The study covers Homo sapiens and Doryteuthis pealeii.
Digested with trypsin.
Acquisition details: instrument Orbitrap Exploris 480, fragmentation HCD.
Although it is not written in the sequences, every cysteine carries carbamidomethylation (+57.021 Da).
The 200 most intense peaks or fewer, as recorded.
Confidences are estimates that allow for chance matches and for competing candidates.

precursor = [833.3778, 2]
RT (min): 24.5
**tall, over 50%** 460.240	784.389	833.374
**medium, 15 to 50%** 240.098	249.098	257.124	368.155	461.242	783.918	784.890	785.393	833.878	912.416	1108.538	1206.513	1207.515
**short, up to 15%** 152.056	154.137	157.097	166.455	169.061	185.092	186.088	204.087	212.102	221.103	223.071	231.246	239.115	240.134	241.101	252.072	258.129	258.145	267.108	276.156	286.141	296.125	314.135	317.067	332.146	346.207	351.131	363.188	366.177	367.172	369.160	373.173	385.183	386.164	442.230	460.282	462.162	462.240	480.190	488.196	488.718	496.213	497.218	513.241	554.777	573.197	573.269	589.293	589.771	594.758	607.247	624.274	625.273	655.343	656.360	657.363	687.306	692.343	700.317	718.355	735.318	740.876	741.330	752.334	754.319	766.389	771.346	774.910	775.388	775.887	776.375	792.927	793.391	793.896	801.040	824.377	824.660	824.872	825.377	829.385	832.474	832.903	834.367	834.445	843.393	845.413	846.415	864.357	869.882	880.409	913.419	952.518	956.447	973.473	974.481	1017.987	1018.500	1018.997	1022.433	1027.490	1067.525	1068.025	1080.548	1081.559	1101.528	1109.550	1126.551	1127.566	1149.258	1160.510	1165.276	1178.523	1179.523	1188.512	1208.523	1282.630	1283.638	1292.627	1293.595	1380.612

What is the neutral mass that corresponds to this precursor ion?
It comes to 1664.741 Da, via (m/z − 1.00728) × 2.

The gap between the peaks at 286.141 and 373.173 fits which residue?
The residue mass of serine (S) is 87.032, which matches the gap of 87.032.

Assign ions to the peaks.
y(2) (276.156), y(3) (363.188), y(4) (460.240), y(6) (656.360), y(11) (1293.595), y(12) (1380.612), y(13)^2 (741.330), b(2) (185.092), b(3) (286.141), b(4) (373.173), b(5) (488.196), b(8) (843.393), b(11) (1206.513), y(4)-18 (442.230), y(9)-98 (952.518), y(12)-98 (1282.630), y(13)-98^2 (692.343), y(14)-98^2 (740.876), b(9)-98 (912.416), b(11)-98 (1108.538), b(11)-18 (1188.512), b(11)-98^2 (554.777), b(11)-18^2 (594.758), b(13)-98 (1292.627), a(2) (157.097), a(3) (258.145), a(11) (1178.523), prec-98^2 (784.389), prec-18^2 (824.377), prec^2 (833.374), PSE-18 internal (296.125), PSE internal (314.135), y(4) iso1 (461.242), y(6) iso1 (657.363), prec-98^2 iso1 (784.890), prec-98^2 iso2 (785.393), prec-18^2 iso1 (824.872), prec-18^2 iso2 (825.377), prec^2 iso1 (833.878), b(9)-98 iso1 (913.419), b(11)-98 iso1 (1109.550), a(11) iso1 (1179.523), b(11) iso1 (1207.515), b(11) iso2 (1208.523), y(12)-98 iso1 (1283.638)

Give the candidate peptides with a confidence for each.
1. SPTSDQARS(+79.97)PVPSEK, 0.99

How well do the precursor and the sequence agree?
m/z (calc) = 833.3776; error = +0.2 ppm.

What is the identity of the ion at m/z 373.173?
The identity of the m/z 373.173 peak is b(4): the first 4 residues (SPTS), charge 1+.

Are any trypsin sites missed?
1, after R8.

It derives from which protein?
Neurofilament protein (NF220, Q25388, Doryteuthis pealeii), residues 1021 to 1035.